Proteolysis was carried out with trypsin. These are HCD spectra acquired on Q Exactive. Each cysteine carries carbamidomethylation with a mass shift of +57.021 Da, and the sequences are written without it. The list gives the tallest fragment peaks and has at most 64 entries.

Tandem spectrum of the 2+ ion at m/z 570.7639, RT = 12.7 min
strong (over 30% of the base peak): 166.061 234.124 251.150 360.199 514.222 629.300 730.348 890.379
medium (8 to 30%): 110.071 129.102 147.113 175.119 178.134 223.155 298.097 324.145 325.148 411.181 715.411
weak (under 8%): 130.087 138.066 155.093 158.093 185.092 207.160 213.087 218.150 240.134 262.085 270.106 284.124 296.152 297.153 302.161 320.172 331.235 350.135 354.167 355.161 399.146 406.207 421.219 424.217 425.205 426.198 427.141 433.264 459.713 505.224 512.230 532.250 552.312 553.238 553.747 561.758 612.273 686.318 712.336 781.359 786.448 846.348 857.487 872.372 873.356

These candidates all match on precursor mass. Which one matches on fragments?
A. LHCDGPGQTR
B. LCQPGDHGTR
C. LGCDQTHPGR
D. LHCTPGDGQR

It is D, LHCTPGDGQR. Matched fragment ions of the b and y series: 6 for A, 2 for B, 2 for C and 10 for D.

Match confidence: almost certain
Labelled peaks: {"Imm-H": 110.071, "y1-NH3+": 158.093, "y1+": 175.119, "a2+": 223.155, "b2+": 251.150, "internal CT": 262.085, "internal PGD": 270.106, "internal HC": 298.097, "y3+": 360.199, "internal HCT": 399.146, "b3+": 411.181, "b4+": 512.230, "y9++": 514.222, "y5+": 532.250, "prec-H2O++": 561.758, "y6-NH3+": 612.273, "y6+": 629.300, "y7-H2O+": 712.336, "y7+": 730.348, "y8-H2O+": 872.372, "y8-NH3+": 873.356, "y8+": 890.379}